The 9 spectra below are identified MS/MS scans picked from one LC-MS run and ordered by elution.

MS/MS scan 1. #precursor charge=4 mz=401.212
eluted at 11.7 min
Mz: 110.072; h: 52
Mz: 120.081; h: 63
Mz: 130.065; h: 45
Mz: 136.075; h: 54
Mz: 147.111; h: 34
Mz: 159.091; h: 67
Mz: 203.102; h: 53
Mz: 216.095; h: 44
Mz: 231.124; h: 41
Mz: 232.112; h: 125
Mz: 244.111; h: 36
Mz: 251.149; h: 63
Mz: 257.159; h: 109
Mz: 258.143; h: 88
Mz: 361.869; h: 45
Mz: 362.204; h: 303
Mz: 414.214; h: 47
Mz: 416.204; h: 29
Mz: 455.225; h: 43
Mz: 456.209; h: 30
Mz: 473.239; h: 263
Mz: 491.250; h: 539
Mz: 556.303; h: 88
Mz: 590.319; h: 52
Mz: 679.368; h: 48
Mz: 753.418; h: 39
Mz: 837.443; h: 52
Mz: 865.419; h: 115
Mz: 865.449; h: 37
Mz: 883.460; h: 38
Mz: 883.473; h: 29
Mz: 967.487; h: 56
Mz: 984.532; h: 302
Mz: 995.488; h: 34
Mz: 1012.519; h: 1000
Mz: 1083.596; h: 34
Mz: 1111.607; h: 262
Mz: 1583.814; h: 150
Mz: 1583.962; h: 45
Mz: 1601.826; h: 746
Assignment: KHLHYWFVESQK
Probability: 95%
Calculated mass: 1600.8150 Da; Bond coverage: 6 of 11; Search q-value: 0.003; Observed mass: 1600.819 Da
Ion assignments: 110.072 [imm(H)] | 120.081 [imm(F)] | 136.075 [imm(Y)] | 147.111 [y1] | 159.091 [imm(W)] | 216.095 [SQ internal] | 251.149 [HL internal] | 257.159 [y2-H2O] | 258.143 [y2-NH3] | 362.204 [y3] | 414.214 [b9+++] | 473.239 [y4-H2O] | 491.250 [y4] | 556.303 [b8++] | 590.319 [y5] | 679.368 [b5] | 837.443 [a6] | 865.449 [b6] | 984.532 [a7] | 995.488 [b7-NH3] | 1012.519 [b7] | 1083.596 [a8] | 1111.607 [b8] | 1601.826 [precursor]

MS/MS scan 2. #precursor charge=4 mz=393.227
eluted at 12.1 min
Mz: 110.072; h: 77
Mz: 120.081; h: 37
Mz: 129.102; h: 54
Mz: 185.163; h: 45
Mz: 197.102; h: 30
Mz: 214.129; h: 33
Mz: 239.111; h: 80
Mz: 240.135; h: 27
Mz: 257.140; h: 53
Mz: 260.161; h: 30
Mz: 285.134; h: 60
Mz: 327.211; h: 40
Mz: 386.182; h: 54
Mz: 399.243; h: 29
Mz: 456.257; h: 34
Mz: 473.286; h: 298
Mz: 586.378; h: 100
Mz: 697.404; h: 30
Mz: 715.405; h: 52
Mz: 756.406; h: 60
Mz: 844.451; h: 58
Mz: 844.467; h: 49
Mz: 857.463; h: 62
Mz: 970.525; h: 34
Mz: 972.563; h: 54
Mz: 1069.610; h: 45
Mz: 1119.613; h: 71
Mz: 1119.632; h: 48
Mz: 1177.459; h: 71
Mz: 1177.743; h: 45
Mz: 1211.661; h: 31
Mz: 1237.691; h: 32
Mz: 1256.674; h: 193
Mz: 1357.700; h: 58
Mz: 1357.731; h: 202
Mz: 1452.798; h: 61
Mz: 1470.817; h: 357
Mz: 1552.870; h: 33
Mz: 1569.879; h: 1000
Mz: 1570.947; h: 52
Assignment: VITHFKEEIGRLQ
Probability: 99%
Calculated mass: 1568.8675 Da; Bond coverage: 10 of 12; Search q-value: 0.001; Observed mass: 1568.879 Da
Ion assignments: 110.072 [imm(H)] | 120.081 [imm(F)] | 185.163 [a2] | 214.129 [GR internal] | 239.111 [TH internal] | 257.140 [HF-CO internal] | 260.161 [y2] | 285.134 [HF internal] | 327.211 [IGR internal] | 386.182 [THF internal] | 399.243 [y3-NH3] | 456.257 [y4-NH3] | 473.286 [y4] | 586.378 [y5] | 697.404 [y6-H2O] | 715.405 [y6] | 844.451 [y7] | 972.563 [y8] | 1119.613 [y9] | 1256.674 [y10] | 1357.731 [y11] | 1452.798 [y12-H2O] | 1470.817 [y12] | 1569.879 [precursor]

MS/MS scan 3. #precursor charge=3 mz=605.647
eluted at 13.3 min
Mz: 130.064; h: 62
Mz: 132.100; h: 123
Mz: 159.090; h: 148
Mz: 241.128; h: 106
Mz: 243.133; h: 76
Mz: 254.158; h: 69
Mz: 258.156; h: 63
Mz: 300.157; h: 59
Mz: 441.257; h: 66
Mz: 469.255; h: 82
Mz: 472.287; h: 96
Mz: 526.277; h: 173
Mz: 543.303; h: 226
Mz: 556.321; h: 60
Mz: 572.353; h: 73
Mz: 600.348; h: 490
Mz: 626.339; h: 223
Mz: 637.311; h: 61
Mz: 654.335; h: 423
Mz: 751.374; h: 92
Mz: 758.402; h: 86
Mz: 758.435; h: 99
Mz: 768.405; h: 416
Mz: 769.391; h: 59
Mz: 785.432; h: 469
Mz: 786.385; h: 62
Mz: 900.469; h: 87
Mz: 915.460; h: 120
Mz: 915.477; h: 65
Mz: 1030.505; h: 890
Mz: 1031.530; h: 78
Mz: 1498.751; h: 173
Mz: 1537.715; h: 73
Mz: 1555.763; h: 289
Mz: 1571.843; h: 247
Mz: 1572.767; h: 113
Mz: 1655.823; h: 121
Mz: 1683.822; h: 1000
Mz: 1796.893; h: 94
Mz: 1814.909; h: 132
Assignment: TRITQWEDPRSQGQL
Probability: 99%
Calculated mass: 1813.9071 Da; Bond coverage: 8 of 14; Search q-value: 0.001; Observed mass: 1813.919 Da
Ion assignments: 132.100 [y1] | 159.090 [imm(W)] | 241.128 [b2-NH3] | 243.133 [y2-NH3] | 254.158 [PR internal] | 258.156 [b2] | 300.157 [y3-NH3] | 469.255 [PRSQ internal] | 472.287 [b4] | 526.277 [PRSQG internal] | 572.353 [a5] | 600.348 [b5] | 654.335 [PRSQGQ internal] | 768.405 [b6-H2O] | 769.391 [b6-NH3] | 785.432 [y7] | 900.469 [y8] | 915.460 [b7] | 1030.505 [b8] | 1498.751 [b12] | 1537.715 [b13-H2O] | 1555.763 [b13] | 1655.823 [a14] | 1683.822 [b14] | 1814.909 [precursor]

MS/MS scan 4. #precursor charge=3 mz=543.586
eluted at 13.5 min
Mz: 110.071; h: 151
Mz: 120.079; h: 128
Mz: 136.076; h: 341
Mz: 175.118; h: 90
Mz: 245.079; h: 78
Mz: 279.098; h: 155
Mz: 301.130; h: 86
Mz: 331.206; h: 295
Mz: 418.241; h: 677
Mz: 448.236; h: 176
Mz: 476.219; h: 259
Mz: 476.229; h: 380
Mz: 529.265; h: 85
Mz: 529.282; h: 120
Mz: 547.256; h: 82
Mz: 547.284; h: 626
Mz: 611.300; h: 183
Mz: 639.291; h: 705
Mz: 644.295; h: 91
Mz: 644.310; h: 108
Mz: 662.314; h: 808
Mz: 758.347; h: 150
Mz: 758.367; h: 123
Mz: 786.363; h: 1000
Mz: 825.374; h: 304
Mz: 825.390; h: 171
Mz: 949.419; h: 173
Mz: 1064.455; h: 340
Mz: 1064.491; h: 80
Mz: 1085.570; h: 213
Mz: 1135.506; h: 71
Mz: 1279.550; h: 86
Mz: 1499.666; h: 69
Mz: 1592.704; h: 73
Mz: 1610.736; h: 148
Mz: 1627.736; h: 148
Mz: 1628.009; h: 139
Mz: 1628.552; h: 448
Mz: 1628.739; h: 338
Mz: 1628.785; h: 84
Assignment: EGAVHYFYDESGVR
Probability: 99%
Calculated mass: 1627.7267 Da; Bond coverage: 8 of 13; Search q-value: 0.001; Observed mass: 1627.736 Da
Ion assignments: 110.071 [imm(H)] | 120.079 [imm(F)] | 136.076 [imm(Y)] | 175.118 [y1] | 245.079 [DE internal] | 279.098 [YD internal] | 301.130 [HY internal] | 331.206 [y3] | 418.241 [y4] | 476.229 [b5-H2O] | 529.265 [y5-H2O] | 547.284 [y5] | 639.291 [b6-H2O] | 644.295 [y6-H2O] | 662.314 [y6] | 786.363 [b7-H2O] | 825.374 [y7] | 949.419 [b8-H2O] | 1064.455 [b9-H2O] | 1135.506 [y9] | 1499.666 [y13] | 1628.739 [precursor]

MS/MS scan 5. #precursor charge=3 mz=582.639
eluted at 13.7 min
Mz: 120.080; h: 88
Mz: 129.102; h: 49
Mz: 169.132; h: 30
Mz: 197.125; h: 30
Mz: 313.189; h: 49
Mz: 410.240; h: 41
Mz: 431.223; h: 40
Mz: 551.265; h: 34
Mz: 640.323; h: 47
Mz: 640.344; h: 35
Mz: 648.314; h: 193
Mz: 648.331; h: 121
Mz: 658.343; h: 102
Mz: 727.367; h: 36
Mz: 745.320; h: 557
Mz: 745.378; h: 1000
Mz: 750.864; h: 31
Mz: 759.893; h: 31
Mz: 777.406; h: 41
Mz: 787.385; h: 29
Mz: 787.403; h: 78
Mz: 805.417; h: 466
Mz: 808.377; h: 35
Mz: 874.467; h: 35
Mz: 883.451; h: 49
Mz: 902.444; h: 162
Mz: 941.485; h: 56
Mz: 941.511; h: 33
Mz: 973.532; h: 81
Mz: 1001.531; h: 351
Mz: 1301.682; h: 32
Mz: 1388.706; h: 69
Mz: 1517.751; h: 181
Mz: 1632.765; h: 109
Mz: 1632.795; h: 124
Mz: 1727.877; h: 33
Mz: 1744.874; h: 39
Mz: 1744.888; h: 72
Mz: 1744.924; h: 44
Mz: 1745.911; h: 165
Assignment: AKEESLFPVPPSKETS
Probability: 90%
Calculated mass: 1744.8883 Da; Bond coverage: 6 of 15; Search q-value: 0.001; Observed mass: 1744.895 Da
Ion assignments: 120.080 [imm(F)] | 169.132 [PV-CO internal] | 197.125 [PV internal] | 313.189 [PSK internal] | 410.240 [PPSK internal] | 551.265 [y5] | 640.323 [b6-H2O] | 648.314 [y6] | 658.343 [b6] | 727.367 [y7-H2O] | 745.378 [y7] | 777.406 [a7] | 787.403 [b7-H2O] | 805.417 [b7] | 874.467 [a8] | 902.444 [b8] | 941.485 [y9] | 973.532 [a9] | 1001.531 [b9] | 1745.911 [precursor]

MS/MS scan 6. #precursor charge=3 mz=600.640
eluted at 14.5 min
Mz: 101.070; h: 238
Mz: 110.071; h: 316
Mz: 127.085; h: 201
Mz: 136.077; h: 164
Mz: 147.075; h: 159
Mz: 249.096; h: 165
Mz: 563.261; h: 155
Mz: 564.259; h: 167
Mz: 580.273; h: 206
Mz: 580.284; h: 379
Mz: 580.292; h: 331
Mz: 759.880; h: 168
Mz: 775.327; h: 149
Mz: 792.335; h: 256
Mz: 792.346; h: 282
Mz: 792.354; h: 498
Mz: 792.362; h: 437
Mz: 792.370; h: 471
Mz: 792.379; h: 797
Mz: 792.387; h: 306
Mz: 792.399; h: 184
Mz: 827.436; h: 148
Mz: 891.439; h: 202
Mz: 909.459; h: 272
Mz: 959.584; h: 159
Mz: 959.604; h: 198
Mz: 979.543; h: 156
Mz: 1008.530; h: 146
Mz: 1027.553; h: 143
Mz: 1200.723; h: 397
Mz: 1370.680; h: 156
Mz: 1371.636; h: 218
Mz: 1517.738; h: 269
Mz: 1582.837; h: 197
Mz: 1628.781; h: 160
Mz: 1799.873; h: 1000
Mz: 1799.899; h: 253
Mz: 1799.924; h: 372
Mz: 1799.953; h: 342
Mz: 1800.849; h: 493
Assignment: GPQFTLQHVPDYRQN
Probability: 90%
Calculated mass: 1798.8751 Da; Bond coverage: 5 of 14; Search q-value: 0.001; Observed mass: 1798.898 Da
Ion assignments: 101.070 [imm(Q)] | 110.071 [imm(H)] | 127.085 [a2] | 136.077 [imm(Y)] | 563.261 [y4-NH3] | 580.284 [y4] | 775.327 [y6-NH3] | 792.362 [y6] | 891.439 [y7] | 909.459 [b8] | 1008.530 [b9] | 1370.680 [y11] | 1517.738 [y12] | 1628.781 [y13-NH3] | 1799.873 [precursor]

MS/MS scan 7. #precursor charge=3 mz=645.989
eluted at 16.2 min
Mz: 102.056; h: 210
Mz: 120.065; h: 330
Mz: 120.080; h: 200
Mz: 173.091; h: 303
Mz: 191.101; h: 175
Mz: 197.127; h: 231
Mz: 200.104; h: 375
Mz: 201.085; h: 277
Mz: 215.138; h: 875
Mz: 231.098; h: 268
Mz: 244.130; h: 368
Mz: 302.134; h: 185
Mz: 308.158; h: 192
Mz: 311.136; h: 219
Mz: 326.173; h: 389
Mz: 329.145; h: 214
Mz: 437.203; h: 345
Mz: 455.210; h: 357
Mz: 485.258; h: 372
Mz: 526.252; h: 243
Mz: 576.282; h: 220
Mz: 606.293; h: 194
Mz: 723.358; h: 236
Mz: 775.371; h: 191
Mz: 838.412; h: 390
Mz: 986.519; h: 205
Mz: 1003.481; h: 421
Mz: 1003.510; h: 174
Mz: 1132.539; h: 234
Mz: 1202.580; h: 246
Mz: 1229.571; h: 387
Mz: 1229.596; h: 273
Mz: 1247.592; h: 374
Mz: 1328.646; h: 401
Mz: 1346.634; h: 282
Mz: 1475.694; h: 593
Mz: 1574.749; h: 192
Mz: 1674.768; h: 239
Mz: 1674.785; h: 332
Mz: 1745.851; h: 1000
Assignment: ELTEAQKGFQDVEAQAAT
Probability: 90%
Calculated mass: 1934.9222 Da; Bond coverage: 7 of 17; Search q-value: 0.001; Observed mass: 1934.945 Da
Ion assignments: 102.056 [a1] | 120.065 [y1] | 120.080 [imm(F)] | 173.091 [y2-H2O] | 191.101 [y2] | 200.104 [AQ internal] | 201.085 [EA internal] | 215.138 [a2] | 231.098 [TE internal] | 244.130 [y3-H2O] | 302.134 [TEA internal] | 311.136 [EAQ-H2O internal] | 326.173 [b3-H2O] | 329.145 [EAQ internal] | 455.210 [b4-H2O] | 526.252 [b5-H2O] | 723.358 [y14-H2O++] | 838.412 [y16-H2O++] | 986.519 [b9-H2O] | 1132.539 [b10] | 1229.571 [b11-H2O] | 1247.592 [b11] | 1328.646 [b12-H2O] | 1346.634 [b12] | 1475.694 [b13] | 1574.749 [y15-H2O] | 1674.785 [b15] | 1745.851 [b16]

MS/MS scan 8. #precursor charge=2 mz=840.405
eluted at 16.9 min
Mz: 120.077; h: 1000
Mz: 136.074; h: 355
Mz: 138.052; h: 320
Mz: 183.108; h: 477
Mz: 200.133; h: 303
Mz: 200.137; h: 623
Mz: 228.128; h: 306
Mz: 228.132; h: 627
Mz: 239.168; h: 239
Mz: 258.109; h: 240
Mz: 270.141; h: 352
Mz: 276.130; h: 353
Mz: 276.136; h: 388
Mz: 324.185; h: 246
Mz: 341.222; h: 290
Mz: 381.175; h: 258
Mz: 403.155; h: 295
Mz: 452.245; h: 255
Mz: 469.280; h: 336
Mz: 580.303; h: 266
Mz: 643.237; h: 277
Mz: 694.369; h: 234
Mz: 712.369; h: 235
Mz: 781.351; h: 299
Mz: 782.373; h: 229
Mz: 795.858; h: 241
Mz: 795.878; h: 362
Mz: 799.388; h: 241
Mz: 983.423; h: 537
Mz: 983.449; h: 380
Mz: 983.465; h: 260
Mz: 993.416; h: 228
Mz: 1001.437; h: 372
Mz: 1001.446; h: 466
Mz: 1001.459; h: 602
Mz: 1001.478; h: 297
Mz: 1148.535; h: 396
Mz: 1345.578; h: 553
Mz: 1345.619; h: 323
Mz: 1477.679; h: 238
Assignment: QVLQENSSDFQSNIA
Probability: 99%
Calculated mass: 1678.7798 Da; Bond coverage: 8 of 14; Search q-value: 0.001; Observed mass: 1678.795 Da
Ion assignments: 200.137 [a2] | 228.132 [b2] | 341.222 [b3] | 452.245 [b4-NH3] | 469.280 [b4] | 580.303 [b5-H2O] | 694.369 [b6-H2O] | 712.369 [b6] | 782.373 [b7-NH3] | 799.388 [b7] | 983.449 [b9-H2O] | 1001.459 [b9] | 1148.535 [b10] | 1345.619 [b12-H2O] | 1477.679 [b13]

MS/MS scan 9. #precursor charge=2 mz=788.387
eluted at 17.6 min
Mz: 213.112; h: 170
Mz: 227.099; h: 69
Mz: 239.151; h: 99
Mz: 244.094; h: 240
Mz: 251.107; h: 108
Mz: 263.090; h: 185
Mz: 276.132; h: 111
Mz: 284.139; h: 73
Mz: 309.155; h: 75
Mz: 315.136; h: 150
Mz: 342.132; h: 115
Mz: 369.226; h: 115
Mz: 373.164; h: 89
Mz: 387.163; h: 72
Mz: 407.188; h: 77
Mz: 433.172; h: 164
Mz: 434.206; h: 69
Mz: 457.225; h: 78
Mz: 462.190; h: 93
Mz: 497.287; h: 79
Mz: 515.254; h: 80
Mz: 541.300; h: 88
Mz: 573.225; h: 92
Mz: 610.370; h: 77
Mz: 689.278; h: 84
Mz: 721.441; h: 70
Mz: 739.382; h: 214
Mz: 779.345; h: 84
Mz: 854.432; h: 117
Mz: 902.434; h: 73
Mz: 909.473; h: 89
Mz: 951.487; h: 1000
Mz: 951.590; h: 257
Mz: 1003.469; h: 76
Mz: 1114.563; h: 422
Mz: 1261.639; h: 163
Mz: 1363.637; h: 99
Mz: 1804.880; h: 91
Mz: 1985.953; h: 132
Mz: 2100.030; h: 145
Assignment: ADGAFYPDEIQRPP
Probability: 99%
Calculated mass: 1574.7365 Da; Bond coverage: 9 of 13; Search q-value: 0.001; Observed mass: 1574.759 Da
Ion assignments: 244.094 [b3] | 276.132 [GAF internal] | 315.136 [b4] | 342.132 [PDE internal] | 369.226 [y3] | 434.206 [a5] | 462.190 [b5] | 497.287 [y4] | 610.370 [y5] | 739.382 [PDEIQR internal] | 854.432 [y7] | 951.487 [y8] | 1114.563 [y9] | 1261.639 [y10] | 1363.637 [b12]

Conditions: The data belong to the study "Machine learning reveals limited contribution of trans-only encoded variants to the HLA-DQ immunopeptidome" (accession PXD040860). Biological source: Homo sapiens. Sample details: run type: fraction series; strain: IHW09061; material: HLA-homozygous B lymphoblastoid cells; medium: RPMI with 15% fetal bovine serum and sodium pyruvate; extract: HLA-DQ-bound peptides (SPVL3 antibody affinity eluate); fraction: RP-HPLC fraction 20. Protease treatment was omitted before the peptides were measured. Recorded on TripleTOF 5600.